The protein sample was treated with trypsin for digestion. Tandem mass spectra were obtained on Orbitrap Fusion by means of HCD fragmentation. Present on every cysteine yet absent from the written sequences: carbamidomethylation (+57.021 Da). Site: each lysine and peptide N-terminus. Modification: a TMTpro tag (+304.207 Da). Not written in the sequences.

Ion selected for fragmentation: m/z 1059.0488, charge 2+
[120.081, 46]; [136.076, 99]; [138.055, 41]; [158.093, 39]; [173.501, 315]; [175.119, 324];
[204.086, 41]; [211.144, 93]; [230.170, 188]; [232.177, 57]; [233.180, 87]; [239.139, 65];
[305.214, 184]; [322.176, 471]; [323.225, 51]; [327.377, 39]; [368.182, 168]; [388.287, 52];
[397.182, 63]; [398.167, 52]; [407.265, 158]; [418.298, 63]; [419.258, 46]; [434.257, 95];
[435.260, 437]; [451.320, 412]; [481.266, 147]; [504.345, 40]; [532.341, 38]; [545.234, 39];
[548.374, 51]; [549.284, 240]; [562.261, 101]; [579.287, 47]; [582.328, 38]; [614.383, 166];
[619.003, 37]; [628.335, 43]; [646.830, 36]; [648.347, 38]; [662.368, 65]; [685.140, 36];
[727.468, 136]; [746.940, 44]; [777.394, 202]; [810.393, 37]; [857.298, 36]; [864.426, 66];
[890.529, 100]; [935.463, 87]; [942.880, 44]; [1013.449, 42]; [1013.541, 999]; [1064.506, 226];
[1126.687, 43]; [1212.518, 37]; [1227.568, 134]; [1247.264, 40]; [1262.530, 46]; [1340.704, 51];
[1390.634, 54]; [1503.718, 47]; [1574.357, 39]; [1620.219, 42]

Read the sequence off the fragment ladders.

Precursor m/z 1059.0488, charge 2+, neutral mass 2116.083 Da.

Beginning at water plus a proton (19.018), read the y ions from the C-terminus:
y1 451.320: +432.302 = K(+304.21)
y2 614.383: +163.063 = Y
y3 727.468: +113.085 = L/I
y4 890.529: +163.061 = Y
y ion 1340.704: +450.175 = residues left unassigned
The whole peptide (MH+) lies 776.39 above the last y ion, matching residues left unassigned

From a start of one proton (1.007), the b ions read from the N-terminal end:
b1 434.257: +433.250 = E with the terminal +304.21
b2 549.284: +115.027 = D
b3 662.368: +113.084 = L/I
b4 777.394: +115.026 = D
b5 864.426: +87.032 = S
b6 935.463: +71.037 = A
b7 1064.506: +129.043 = E
b8 1227.568: +163.062 = Y
b9 1390.634: +163.066 = Y
b10 1503.718: +113.084 = L/I
MH+ less water exceeds the last b ion by 595.36, corresponding to possibly K(+304.21) + Y (order not shown)

The matched peptide is EDIDSAEYYLYK, calculated mass 2116.086 Da. The steps do not tell L from I, so the letters chosen there are not shown by the ladders.

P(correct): 0.99
Assignments:
136.076,imm Y
305.214,tag ion
434.257,b1+
451.320,y1+
549.284,b2+
614.383,y2+
662.368,b3+
727.468,y3+
777.394,b4+
864.426,b5+
890.529,y4+
935.463,b6+
1064.506,b7+
1227.568,b8+
1340.704,y8+
1390.634,b9+
1503.718,b10+